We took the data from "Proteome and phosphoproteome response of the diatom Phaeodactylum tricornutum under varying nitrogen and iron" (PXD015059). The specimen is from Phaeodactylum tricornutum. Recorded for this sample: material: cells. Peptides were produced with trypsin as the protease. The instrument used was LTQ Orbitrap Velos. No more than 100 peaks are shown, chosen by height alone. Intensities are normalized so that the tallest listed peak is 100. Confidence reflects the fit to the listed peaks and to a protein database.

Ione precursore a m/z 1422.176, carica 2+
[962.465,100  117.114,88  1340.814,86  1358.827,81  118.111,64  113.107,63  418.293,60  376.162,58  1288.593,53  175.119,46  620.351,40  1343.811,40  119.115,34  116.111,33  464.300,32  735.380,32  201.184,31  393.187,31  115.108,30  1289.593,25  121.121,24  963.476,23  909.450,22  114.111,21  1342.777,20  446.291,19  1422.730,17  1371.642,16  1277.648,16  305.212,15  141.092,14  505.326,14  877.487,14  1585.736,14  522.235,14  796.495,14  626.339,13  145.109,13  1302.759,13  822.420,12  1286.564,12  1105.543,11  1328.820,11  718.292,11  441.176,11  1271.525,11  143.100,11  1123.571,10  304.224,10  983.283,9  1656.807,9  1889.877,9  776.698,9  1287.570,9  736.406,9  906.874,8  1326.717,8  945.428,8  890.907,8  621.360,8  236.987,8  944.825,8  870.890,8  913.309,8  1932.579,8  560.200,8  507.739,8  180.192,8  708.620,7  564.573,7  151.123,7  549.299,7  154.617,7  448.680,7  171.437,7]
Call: [+304.2054]-LSDDSSLTATLM[+15.9949]PNDNLNVEW[+31.9898]R (90%)
Modifications: an iTRAQ 8-plex tag on the N-terminus, oxidation on M12 and dioxidation on W21
Share of listed intensity explained: 58%
Backbone bonds with an ion: 12 of 21
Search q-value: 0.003
Precursor neutral mass: 2842.337 Da
Residues the ladder does not order: L7-T8, A9-M12, P13-D15, N16-V19
Interpreted peaks: y7 (962.47), reporter (117.11), reporter (118.11), reporter (113.11), b1 (418.29), y2-NH3 (376.16), y10 (1288.59), y1 (175.12), b3 (620.35), reporter (119.12), reporter (116.11), b4 (735.38), y2 (393.19), reporter (115.11), y10 isotope (1289.59), reporter (121.12), y7 isotope (963.48), b6 (909.45), reporter (114.11), b10-H2O (1277.65), whole tag (305.21), b2 (505.33), y3 (522.24), b5 (822.42), b8-H2O (1105.54), b8 (1123.57), y7-NH3 (945.43), b3 isotope (621.36)